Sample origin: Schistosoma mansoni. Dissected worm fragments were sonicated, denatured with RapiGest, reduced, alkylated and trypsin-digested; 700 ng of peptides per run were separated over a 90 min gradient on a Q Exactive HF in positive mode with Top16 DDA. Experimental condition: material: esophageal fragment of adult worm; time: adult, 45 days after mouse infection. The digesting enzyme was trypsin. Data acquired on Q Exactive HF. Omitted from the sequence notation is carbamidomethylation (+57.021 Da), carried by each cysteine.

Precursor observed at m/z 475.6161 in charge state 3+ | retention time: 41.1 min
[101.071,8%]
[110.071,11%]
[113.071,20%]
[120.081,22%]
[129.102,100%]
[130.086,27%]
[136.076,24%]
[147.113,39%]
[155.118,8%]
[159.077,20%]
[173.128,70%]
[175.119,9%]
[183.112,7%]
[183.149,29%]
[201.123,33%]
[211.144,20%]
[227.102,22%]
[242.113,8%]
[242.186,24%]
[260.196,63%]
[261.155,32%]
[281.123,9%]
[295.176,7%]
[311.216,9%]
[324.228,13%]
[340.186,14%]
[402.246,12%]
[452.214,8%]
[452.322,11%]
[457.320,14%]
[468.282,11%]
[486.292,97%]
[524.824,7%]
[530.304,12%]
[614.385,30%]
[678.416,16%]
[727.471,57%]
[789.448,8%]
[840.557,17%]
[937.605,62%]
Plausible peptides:
- GTTVEPILKPEIK: very strong, 99%
PTMs: none
Formula: C65H113N15O20
Calculated monoisotopic mass: 1423.8286 Da
Share of listed intensity explained: 79%
Bonds covered: 8 of 12
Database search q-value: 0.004
Source protein: Putative aldehyde dehydrogenase (G4VN20)
Location: 25-37
Protein's organism: Schistosoma mansoni
Cleavage: one end was not made by the enzyme
What each peak is: 147.113 [y1 +K], 260.196 [y2 +I], 486.292 [y4 +PE], 614.385 [y5 +K], 727.471 [y6 +L], 840.557 [y7 +I], 937.605 [y8 +P], 159.077 [b2 +GT], 129.102 [y1-H2O], 130.086 [y1-NH3], 242.186 [y2-H2O], 468.282 [y4-H2O], 524.824 [y9-H2O 2+], 242.113 [b3-H2O], 173.128 [int(TV-CO)], 183.112 [int(TV-H2O)], 183.149 [int(PI-CO)], 201.123 [int(TV)], 211.144 [int(PI)], 227.102 [int(EP)], 324.228 [int(PIL)], 340.186 [int(EPI)], 452.322 [int(PILK)], 678.416 [int(PILKPE)]